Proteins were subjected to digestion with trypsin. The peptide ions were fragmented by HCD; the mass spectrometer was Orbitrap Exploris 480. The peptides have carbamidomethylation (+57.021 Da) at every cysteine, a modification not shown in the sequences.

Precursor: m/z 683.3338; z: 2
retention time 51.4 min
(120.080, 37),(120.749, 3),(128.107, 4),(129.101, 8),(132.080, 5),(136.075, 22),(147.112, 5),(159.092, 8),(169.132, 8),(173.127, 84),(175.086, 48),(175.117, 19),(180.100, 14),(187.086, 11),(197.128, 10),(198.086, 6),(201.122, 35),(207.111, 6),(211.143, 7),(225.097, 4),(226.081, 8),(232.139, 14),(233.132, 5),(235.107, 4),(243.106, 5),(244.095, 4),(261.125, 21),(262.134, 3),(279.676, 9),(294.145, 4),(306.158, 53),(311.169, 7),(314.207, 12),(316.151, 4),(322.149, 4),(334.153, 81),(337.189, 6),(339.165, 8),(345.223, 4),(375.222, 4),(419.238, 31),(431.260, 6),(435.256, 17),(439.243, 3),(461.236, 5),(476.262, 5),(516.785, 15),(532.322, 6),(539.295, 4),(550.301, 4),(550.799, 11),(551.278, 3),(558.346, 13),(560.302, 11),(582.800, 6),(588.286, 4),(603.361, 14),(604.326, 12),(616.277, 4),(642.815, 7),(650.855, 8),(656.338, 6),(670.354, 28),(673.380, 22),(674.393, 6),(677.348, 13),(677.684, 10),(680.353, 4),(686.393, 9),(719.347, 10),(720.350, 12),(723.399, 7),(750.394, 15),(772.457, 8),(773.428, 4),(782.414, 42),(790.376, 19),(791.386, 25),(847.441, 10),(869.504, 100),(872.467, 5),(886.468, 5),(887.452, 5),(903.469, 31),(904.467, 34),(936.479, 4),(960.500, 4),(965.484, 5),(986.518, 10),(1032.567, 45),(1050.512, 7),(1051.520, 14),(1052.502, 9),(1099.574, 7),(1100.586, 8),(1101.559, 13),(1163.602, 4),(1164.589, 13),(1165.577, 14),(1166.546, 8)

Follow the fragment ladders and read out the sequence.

With m/z 683.3338 and charge 2+, the precursor has a neutral mass of 1364.653 Da.

The y-ion series, read from the C-terminus, with a start of 19.018 (water plus a proton):
y1 175.117: +156.099 = R
y3 419.238: +244.121 = possibly F + P, or L/I + M (order not shown)
y4 532.322: +113.084 = L/I
y5 603.361: +71.039 = A
y6 750.394: +147.033 = M(+15.99)
y7 936.479: +186.085 = W
y8 1050.512: +114.033 = N
Last y -> MH+ (whole peptide): 315.15 = a stretch that the mass alone does not identify

We read the b series from the N-terminus, starting from a proton (1.007):
b2 201.122: +200.115 = possibly L/I + S, or T + V (order not shown)
b3 316.151: +115.029 = D
b5 616.277: +300.126 = possibly H + Y, or N + W (order not shown)

These steps get as far as {200.115}DNWM[Oxidation]AL{244.121}R, leaving the gaps open. L stands for leucine or isoleucine, which have the same mass.

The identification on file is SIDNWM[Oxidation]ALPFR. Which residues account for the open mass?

- SI: calculated 200.116, observed 200.115
- PF: calculated 244.121, observed 244.121
Total: 1364.655 Da calculated, 1364.653 Da from the precursor.

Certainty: high
Interpreted peaks: a2 at 173.127; F immonium at 120.080; b2 at 201.122; y3 at 419.238; y1 at 175.117; y6 at 750.394; y5 at 603.361; y8-CH4SO at 986.518; y6-CH4SO at 686.393; W immonium at 159.092; y8 at 1050.512; y4 at 532.322; b3 at 316.151; b5 at 616.277; y7 at 936.479